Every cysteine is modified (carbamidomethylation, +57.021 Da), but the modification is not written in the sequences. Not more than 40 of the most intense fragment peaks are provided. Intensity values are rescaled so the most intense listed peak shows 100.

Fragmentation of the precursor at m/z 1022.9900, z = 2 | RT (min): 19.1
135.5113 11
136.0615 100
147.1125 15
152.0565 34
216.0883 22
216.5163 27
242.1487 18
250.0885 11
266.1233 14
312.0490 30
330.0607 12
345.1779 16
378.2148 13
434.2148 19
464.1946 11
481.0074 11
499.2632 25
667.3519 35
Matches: {"AAVFYGHHEQHTPAHQSK": "tentative"}
Interpreted peaks:
* 147.1125 = y1+
* 499.2632 = y4+
* 667.3519 = y6+
* 242.1487 = b3+
* 345.1779 = y3-NH3+
* 434.2148 = internal-PAHQ

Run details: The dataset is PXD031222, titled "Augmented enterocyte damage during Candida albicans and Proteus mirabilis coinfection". Species listed for the study: Candida albicans and Proteus mirabilis HI4320. Sample details: strain: HI4320; medium: KBM cell culture medium; treatment: none (unconditioned medium); time: 5 h. The protein sample was treated with trypsin for digestion. Instrument = Q Exactive HF.